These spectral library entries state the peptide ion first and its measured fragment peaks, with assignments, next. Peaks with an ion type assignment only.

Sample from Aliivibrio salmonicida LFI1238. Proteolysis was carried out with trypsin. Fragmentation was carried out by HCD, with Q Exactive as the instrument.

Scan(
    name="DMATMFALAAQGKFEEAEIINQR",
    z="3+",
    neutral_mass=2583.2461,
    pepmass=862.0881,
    peakList=[(185.128, 25, "internal-AL"), (219.080, 100, "a2"), (247.075, 90, "b2"), (256.165, 23, "internal-ALA"), (318.112, 32, "b3"), (401.148, 45, "b4-H2O"), (417.221, 51, "y3"), (419.160, 27, "b4"), (530.305, 58, "y4"), (643.389, 53, "y5"), (772.434, 38, "y6"), (816.920, 20, "y14^2"), (843.473, 42, "y7"), (843.933, 22, "y15-NH3^2"), (852.440, 30, "y15^2"), (944.499, 39, "y17^2"), (972.512, 42, "y8"), (1018.036, 30, "y18^2"), (1101.554, 35, "y9"), (1248.622, 66, "y10"), (1433.738, 43, "y12")]
)
How sure: 99%